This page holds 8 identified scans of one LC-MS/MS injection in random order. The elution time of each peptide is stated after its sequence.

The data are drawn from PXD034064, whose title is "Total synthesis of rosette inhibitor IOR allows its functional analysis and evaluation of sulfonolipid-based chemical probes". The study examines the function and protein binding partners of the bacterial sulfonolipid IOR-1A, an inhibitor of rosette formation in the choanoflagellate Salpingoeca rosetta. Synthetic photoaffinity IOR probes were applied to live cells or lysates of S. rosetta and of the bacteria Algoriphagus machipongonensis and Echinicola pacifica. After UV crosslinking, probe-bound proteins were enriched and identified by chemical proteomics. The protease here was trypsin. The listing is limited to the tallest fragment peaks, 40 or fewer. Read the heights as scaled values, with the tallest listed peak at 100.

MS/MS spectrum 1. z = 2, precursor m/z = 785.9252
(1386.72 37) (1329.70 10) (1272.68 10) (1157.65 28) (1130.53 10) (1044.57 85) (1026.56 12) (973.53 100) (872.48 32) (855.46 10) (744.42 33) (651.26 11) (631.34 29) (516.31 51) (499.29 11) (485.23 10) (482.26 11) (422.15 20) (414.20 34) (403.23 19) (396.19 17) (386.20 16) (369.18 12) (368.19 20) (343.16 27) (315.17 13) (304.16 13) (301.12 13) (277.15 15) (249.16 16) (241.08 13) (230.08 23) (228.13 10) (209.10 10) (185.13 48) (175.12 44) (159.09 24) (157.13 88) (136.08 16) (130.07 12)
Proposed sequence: ALGGDLATQLDIVER
Estimated probability: 99%
Annotation:
m/z 157.13: a2
m/z 175.12: y1
m/z 185.13: b2
m/z 228.13: internal LGG
m/z 230.08: internal GGD
m/z 304.16: y2
m/z 343.16: internal LGGD
m/z 386.20: y3-NH3
m/z 396.19: b5-H2O
m/z 403.23: y3
m/z 414.20: b5
m/z 499.29: y4-NH3
m/z 516.31: y4
m/z 631.34: y5
m/z 744.42: y6
m/z 855.46: y7-NH3
m/z 872.48: y7
m/z 973.53: y8
m/z 1026.56: y9-H2O
m/z 1044.57: y9
m/z 1157.65: y10
m/z 1272.68: y11
m/z 1329.70: y12
m/z 1386.72: y13
RT: 72.0 min

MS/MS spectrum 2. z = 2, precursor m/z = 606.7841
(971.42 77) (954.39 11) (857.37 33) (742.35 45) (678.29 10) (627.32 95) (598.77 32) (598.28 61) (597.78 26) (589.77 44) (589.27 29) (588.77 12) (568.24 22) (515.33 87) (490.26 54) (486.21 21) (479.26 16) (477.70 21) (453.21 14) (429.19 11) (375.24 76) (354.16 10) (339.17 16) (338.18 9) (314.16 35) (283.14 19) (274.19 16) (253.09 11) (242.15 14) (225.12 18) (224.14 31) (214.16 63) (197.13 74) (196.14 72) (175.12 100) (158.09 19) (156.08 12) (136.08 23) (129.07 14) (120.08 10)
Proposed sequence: QLNDDHDTVR
Estimated probability: 99%
Annotation:
m/z 158.09: y1-NH3
m/z 175.12: y1
m/z 214.16: a2
m/z 224.14: b2-H2O
m/z 225.12: b2-NH3
m/z 242.15: b2
m/z 253.09: internal DH
m/z 274.19: y2
m/z 314.16: y5²⁺
m/z 338.18: b3-H2O
m/z 339.17: b3-NH3
m/z 375.24: y3
m/z 429.19: y7²⁺
m/z 453.21: b4-H2O
m/z 477.70: y8-NH3²⁺
m/z 486.21: y8²⁺
m/z 490.26: y4
m/z 568.24: b5-H2O
m/z 597.78: p-H2O²⁺
m/z 598.28: p-NH3²⁺
m/z 627.32: y5
m/z 742.35: y6
m/z 857.37: y7
m/z 954.39: y8-NH3
m/z 971.42: y8
RT: 17.8 min

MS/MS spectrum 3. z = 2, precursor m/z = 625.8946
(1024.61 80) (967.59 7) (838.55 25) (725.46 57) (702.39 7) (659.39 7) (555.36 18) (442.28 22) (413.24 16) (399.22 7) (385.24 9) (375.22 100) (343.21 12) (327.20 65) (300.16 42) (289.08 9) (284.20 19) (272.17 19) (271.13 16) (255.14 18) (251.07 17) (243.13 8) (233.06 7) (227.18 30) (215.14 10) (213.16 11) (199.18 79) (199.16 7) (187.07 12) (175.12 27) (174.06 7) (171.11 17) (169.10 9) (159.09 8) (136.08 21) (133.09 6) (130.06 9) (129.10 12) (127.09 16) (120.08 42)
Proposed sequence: LLGELVALVAPR
Estimated probability: 99%
Annotation:
m/z 169.10: internal AP
m/z 171.11: internal LG
m/z 175.12: y1
m/z 187.07: internal GE
m/z 199.18: a2
m/z 213.16: internal LV
m/z 215.14: internal EL-CO
m/z 227.18: b2
m/z 243.13: internal EL
m/z 255.14: y2-NH3
m/z 272.17: y2
m/z 284.20: b3
m/z 300.16: internal LGE
m/z 343.21: y3
m/z 385.24: a4
m/z 399.22: internal GELV
m/z 413.24: b4
m/z 442.28: y4
m/z 555.36: y5
m/z 725.46: y7
m/z 838.55: y8
m/z 967.59: y9
m/z 1024.61: y10
RT: 84.9 min

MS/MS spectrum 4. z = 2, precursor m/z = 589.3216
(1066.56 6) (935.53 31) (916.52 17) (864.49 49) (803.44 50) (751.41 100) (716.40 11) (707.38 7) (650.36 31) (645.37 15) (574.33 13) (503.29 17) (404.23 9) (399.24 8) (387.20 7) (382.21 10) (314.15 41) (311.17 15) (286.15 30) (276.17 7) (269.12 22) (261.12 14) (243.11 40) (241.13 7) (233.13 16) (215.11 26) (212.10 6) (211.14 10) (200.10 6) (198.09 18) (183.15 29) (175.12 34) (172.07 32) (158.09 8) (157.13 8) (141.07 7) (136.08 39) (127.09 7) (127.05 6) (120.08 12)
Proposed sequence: GGGAAITFVQTR
Estimated probability: 99%
Annotation:
m/z 120.08: imm(F)
m/z 158.09: y1-NH3
m/z 172.07: b3
m/z 175.12: y1
m/z 200.10: internal GAA
m/z 215.11: a4
m/z 243.11: b4
m/z 276.17: y2
m/z 286.15: a5
m/z 314.15: b5
m/z 387.20: y3-NH3
m/z 404.23: y3
m/z 503.29: y4
m/z 650.36: y5
m/z 751.41: y6
m/z 864.49: y7
m/z 935.53: y8
RT: 50.0 min

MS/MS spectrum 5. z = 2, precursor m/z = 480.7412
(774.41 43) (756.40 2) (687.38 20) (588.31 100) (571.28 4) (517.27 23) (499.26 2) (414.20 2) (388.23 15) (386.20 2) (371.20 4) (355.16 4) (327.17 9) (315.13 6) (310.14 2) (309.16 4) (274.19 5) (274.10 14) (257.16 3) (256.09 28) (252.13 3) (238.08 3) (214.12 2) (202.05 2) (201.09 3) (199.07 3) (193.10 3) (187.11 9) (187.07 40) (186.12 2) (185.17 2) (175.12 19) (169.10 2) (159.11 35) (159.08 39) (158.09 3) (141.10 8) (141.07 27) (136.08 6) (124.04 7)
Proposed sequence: GESVAENVR
Estimated probability: 99%
Annotation:
m/z 158.09: y1-NH3
m/z 159.08: a2
m/z 159.11: internal SV-CO
m/z 169.10: internal SV-H2O
m/z 175.12: y1
m/z 186.12: internal NV-CO
m/z 187.07: b2
m/z 187.11: internal SV
m/z 201.09: internal AE
m/z 214.12: internal NV
m/z 256.09: b3-H2O
m/z 257.16: y2-NH3
m/z 274.10: b3
m/z 274.19: y2
m/z 315.13: internal AEN
m/z 355.16: b4-H2O
m/z 371.20: y3-NH3
m/z 388.23: y3
m/z 414.20: internal VAEN
m/z 499.26: y4-H2O
m/z 517.27: y4
m/z 571.28: y5-NH3
m/z 588.31: y5
m/z 687.38: y6
m/z 756.40: y7-H2O
m/z 774.41: y7
RT: 21.5 min

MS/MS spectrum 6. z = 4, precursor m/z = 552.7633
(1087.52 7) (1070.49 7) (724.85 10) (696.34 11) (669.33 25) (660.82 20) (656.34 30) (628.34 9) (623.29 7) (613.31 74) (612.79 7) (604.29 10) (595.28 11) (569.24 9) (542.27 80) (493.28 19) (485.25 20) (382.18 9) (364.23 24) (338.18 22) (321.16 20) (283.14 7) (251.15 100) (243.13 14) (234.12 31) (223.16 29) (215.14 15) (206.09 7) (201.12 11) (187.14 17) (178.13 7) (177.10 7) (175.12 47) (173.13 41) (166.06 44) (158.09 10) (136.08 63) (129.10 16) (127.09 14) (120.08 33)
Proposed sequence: IHIEYLGEHNNQM[Oxidation]AGFYR
Estimated probability: 99%
Annotation:
m/z 120.08: imm(F)
m/z 136.08: imm(Y)
m/z 158.09: y1-NH3
m/z 175.12: y1
m/z 215.14: internal IE-CO
m/z 223.16: a2
m/z 243.13: internal IE
m/z 251.15: b2
m/z 321.16: y2-NH3
m/z 338.18: y2
m/z 364.23: b3
m/z 485.25: y3
m/z 493.28: b4
m/z 542.27: y4
m/z 595.28: b10-NH3²⁺
m/z 613.31: y5
m/z 628.34: a5
m/z 656.34: b5
m/z 660.82: b11²⁺
m/z 696.34: y6-CH4SO
m/z 724.85: b12²⁺
RT: 51.3 min

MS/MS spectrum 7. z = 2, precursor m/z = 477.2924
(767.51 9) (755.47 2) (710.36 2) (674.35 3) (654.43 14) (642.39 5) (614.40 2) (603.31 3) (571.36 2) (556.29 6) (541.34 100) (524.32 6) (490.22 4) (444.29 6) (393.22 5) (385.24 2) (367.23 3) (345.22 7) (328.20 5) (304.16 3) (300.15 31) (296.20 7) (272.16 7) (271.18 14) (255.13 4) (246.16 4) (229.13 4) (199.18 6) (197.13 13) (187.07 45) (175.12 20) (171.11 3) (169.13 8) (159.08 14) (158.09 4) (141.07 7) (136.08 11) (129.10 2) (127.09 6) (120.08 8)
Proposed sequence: GELLPVVAR
Estimated probability: 99%
Annotation:
m/z 158.09: y1-NH3
m/z 159.08: a2
m/z 169.13: internal PV-CO
m/z 171.11: internal VA
m/z 175.12: y1
m/z 187.07: b2
m/z 197.13: internal PV
m/z 229.13: y2-NH3
m/z 246.16: y2
m/z 271.18: y5²⁺
m/z 272.16: a3
m/z 296.20: internal PVV
m/z 300.15: b3
m/z 328.20: y3-NH3
m/z 345.22: y3
m/z 367.23: internal PVVA
m/z 444.29: y4
m/z 524.32: y5-NH3
m/z 541.34: y5
m/z 654.43: y6
m/z 767.51: y7
Likely interfering peptide: RLSTIALALGEER, charge 3, m/z 476.94; its peaks: y2 304.16, y4 490.22, b5 571.36, y5 603.31, b6 642.39, y6 674.35, b7 755.47
RT: 56.6 min

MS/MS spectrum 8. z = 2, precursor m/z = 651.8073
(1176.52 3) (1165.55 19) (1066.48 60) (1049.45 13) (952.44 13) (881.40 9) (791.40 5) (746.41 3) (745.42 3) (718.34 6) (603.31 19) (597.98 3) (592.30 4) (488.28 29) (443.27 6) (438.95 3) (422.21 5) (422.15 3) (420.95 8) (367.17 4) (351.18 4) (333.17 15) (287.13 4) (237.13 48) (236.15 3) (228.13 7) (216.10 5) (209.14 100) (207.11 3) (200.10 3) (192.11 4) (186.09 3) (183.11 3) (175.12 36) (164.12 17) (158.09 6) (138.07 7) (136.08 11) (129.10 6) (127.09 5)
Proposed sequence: HVNAYDDAIER
Estimated probability: 99%
Annotation:
m/z 136.08: imm(Y)
m/z 158.09: y1-NH3
m/z 175.12: y1
m/z 186.09: internal NA
m/z 209.14: a2
m/z 237.13: b2
m/z 287.13: y2-NH3
m/z 333.17: b3-H2O
m/z 351.18: b3
m/z 422.21: b4
m/z 488.28: y4
m/z 603.31: y5
m/z 718.34: y6
m/z 881.40: y7
m/z 952.44: y8
m/z 1049.45: y9-NH3
m/z 1066.48: y9
m/z 1165.55: y10
RT: 28.8 min